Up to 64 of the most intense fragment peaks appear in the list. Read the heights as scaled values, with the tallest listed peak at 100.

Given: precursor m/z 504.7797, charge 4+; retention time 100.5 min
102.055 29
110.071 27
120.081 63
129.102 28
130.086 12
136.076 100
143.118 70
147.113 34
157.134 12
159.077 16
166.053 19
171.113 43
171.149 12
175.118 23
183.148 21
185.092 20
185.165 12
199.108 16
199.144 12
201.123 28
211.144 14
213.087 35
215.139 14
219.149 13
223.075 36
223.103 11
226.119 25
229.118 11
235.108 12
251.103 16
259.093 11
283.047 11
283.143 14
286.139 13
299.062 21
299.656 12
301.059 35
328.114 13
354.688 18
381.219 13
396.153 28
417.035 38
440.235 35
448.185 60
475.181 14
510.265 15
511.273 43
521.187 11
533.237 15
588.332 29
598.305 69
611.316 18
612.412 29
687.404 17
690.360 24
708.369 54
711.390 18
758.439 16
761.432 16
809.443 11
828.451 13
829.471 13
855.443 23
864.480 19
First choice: LPDPVRDLLAAGSLSAGHAR (probable)
Theoretical neutral mass: 2015.0912 Da
Mass error: -0.8 ppm
Backbone bonds with an ion: 7 of 19
Neutral mass: 2015.090 Da
Interpreted peaks:
102.055 29 ?
110.071 27 H immonium
120.081 63 ?
129.102 28 ?
130.086 12 ?
136.076 100 ?
143.118 70 ?
147.113 34 ?
157.134 12 ?
159.077 16 ?
166.053 19 ?
171.113 43 ?
171.149 12 ?
175.118 23 y1
183.148 21 a2
185.092 20 ?
185.165 12 ?
199.108 16 ?
199.144 12 ?
201.123 28 ?
211.144 14 b2
213.087 35 ?
215.139 14 ?
219.149 13 ?
223.075 36 ?
223.103 11 ?
226.119 25 ?
229.118 11 ?
235.108 12 ?
251.103 16 ?
259.093 11 ?
283.047 11 ?
283.143 14 ?
286.139 13 ?
299.062 21 ?
299.656 12 y6^2
301.059 35 ?
328.114 13 ?
354.688 18 ?
381.219 13 ?
396.153 28 ?
417.035 38 ?
440.235 35 y4
448.185 60 ?
475.181 14 ?
510.265 15 ?
511.273 43 y5
521.187 11 ?
533.237 15 ?
588.332 29 ?
598.305 69 y6
611.316 18 ?
612.412 29 ?
687.404 17 ?
690.360 24 ?
708.369 54 ?
711.390 18 y7
758.439 16 ?
761.432 16 ?
809.443 11 ?
828.451 13 ?
829.471 13 ?
855.443 23 y9
864.480 19 ?
Likely interfering peptide: DLDKTIAAVQELAK (3+), giving y1 147.113, b2 229.118, y5 588.332, y6 687.404, y7 758.439, b8 828.451, y8 829.471

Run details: The sample was digested using trypsin. Instrument: Orbitrap Exploris 480 (fragmentation by HCD).